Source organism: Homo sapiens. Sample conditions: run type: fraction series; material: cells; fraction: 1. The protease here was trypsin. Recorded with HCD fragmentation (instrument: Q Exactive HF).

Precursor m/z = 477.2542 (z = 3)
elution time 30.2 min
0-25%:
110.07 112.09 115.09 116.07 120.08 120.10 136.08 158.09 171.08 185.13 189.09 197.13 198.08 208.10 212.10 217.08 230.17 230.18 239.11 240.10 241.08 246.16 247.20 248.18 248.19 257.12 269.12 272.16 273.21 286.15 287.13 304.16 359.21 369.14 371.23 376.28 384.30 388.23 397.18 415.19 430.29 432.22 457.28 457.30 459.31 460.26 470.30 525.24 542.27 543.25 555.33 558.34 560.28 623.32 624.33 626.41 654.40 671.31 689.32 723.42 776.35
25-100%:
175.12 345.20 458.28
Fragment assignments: 175.12 [y1] | 304.16 [y2] | 432.22 [y3] | 560.28 [y4] | 689.32 [y5] | 776.35 [y6] | 345.20 [b1] | 458.28 [b2] | 555.33 [b3] | 654.40 [b4] | 158.09 [y1-NH3] | 286.15 [y2-H2O] | 287.13 [y2-NH3] | 415.19 [y3-NH3] | 542.27 [y4-H2O] | 543.25 [y4-NH3] | 671.31 [y5-H2O] | 723.42 [b5-H2O] | 430.29 [a2] | 626.41 [a4] | 189.09 [internal SE-CO] | 197.13 [internal PV] | 217.08 [internal SE] | 257.12 [internal QQ] | 112.09 [imm(R-NH3)] | 230.17 [whole tag]
Best match: (+229.16)-DLPVSEQQER
Probability: 99%
Modifications: a TMT 6/10/11-plex tag on the N-terminus
Calculated mass: 1428.7412 Da
Error: -0.3 ppm
Cleavages seen: 9 of 9
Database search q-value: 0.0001
Protein: 26S proteasome non-ATPase regulatory subunit 13 (PSMD13, Q9UNM6)
Organism: Homo sapiens
Neutral mass: 1428.741 Da